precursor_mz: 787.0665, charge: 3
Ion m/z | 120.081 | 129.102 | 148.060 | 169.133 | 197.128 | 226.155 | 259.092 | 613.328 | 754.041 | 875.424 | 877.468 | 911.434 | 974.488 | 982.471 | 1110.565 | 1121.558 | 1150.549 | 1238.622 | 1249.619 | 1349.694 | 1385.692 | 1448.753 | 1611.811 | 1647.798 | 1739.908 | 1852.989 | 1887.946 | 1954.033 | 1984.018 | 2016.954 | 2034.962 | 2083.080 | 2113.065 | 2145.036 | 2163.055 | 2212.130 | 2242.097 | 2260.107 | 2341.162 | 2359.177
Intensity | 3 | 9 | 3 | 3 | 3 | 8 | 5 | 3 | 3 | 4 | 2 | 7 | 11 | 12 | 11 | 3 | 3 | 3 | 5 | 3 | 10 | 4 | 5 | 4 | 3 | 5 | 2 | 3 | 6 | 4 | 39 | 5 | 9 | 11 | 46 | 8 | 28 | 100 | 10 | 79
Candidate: VPKSNSVFDFQKAYKLTEEE, probability 0.99
Modifications: none
Mass error: +1.4 ppm
Bonds covered: 16 of 19
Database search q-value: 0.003
Source protein: Deoxyribonuclease gamma (DNASE1L3, Q13609)
Location: 248-267
Species: Homo sapiens
Stretches of unproven order: S4-S6, F8-D9
Peaks accounted for:
m/z 148.060: y1
m/z 911.434: y7
m/z 982.471: y8
m/z 1110.565: y9
m/z 1238.622: y10
m/z 1385.692: y11
m/z 1647.798: y13
m/z 2034.962: y17
m/z 2163.055: y18
m/z 2260.107: y19
m/z 754.041: y19^3
m/z 197.128: b2
m/z 613.328: b6
m/z 974.488: b9
m/z 1121.558: b10
m/z 1249.619: b11
m/z 1448.753: b13
m/z 1611.811: b14
m/z 1739.908: b15
m/z 1852.989: b16
m/z 1954.033: b17
m/z 2083.080: b18
m/z 2212.130: b19
m/z 259.092: y2-18
m/z 2016.954: y17-18
m/z 2145.036: y18-18
m/z 2242.097: y19-18
m/z 169.133: a2
m/z 2359.177: prec
m/z 226.155: internal PK
m/z 120.081: imm. F

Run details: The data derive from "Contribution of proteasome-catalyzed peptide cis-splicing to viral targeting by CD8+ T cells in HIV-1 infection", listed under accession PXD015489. The specimen is from Homo sapiens. Recorded for this sample: strain: CD4.221 HLA-C*03:03 transfectant; material: B cell line cells; treatment: HIV-1 NL4-3 infection; extract: HLA class I-bound peptides (W6/32 immunoprecipitation). The samples were not digested with a protease. The instrument was Orbitrap Fusion Lumos.